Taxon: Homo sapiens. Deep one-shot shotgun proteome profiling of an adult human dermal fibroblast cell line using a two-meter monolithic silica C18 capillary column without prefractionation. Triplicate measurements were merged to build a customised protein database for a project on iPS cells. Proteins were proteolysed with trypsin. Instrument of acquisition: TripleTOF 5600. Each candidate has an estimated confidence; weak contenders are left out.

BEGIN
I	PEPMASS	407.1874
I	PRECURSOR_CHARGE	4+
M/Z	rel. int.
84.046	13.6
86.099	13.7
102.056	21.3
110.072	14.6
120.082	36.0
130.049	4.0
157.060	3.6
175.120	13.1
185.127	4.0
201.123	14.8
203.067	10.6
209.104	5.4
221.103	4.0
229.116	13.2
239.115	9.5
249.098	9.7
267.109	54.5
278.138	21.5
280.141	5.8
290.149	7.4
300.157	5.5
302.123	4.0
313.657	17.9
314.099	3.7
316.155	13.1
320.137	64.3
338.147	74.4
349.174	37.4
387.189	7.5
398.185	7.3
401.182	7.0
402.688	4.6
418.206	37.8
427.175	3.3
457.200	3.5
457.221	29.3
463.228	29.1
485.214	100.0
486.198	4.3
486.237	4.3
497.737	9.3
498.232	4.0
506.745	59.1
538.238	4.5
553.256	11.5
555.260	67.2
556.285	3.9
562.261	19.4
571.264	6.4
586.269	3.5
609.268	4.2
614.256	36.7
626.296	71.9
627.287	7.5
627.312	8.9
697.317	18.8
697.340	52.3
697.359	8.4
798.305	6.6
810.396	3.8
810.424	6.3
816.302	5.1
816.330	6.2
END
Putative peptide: HEAFESDLAAHQDR, near certain, 99%
Modified residues: none | Elemental formula: C68H100N22O25 | Theoretical neutral mass: 1624.7230 Da | Intensity explained: 87% | Bond coverage: 12 of 13
Fragment ions:
b4 485.214
b3 338.147
y5 626.296
y4 555.260
b3-H2O 320.137
y9(2+) 506.745
b2 267.109
y6 697.340
y3 418.206
y6(2+) 349.174
b5 614.256
Imm-F 120.082
a4 457.221
y8(2+) 463.228
y4(2+) 278.138
Imm-E 102.056
y10-H2O(2+) 562.261
y5(2+) 313.657
Imm-H 110.072
Imm-L/I 86.099
Imm-E-H2O 84.046
y1 175.120
internal SD 203.067
b2-H2O 249.098
a2 239.115
y9-H2O(2+) 497.737
internal SDLA 387.189
y2 290.149
y3-NH3 401.182
b7-H2O 798.305
y10(2+) 571.264
y7 810.424
b7 816.330
internal AAH 280.141
internal DLA 300.157
internal AH 209.104
precursor-H2O(4+) 402.688
y4-NH3 538.238
y5-NH3 609.268
internal LA 185.127
y9-NH3(2+) 498.232